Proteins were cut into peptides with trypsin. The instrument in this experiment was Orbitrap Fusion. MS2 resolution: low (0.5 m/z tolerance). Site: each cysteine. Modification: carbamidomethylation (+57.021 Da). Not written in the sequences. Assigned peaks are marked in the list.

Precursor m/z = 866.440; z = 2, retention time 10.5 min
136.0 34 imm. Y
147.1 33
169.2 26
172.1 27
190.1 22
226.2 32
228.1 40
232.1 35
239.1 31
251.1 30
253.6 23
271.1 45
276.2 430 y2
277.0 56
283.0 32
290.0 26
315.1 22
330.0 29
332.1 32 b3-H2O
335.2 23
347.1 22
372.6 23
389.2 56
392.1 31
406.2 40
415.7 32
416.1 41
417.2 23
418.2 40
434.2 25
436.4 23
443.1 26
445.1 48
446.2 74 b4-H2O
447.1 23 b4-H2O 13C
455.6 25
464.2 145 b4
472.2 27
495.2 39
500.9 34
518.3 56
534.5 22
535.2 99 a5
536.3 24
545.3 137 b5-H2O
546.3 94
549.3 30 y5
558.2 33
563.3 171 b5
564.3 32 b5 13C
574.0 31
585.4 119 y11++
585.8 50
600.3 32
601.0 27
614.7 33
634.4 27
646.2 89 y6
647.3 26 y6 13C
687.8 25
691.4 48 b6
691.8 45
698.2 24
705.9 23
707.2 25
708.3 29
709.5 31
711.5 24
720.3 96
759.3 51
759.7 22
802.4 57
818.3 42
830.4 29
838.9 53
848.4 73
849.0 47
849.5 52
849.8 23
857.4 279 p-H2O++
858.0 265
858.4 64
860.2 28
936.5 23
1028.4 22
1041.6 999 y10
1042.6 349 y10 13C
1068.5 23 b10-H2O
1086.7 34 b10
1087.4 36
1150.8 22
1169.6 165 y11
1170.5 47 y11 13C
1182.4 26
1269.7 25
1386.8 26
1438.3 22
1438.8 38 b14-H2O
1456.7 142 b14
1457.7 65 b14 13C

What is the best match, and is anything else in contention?
EYGNVKPGQLPASDTR
Reliability: 99%

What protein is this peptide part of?
Heat shock protein HSP20 (Nmar_0010, A9A501), residues 56 to 71.

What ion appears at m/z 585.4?
m/z 585.4 is assigned as y11++, that is, the last 11 residues (KPGQLPASDTR), charge 2+.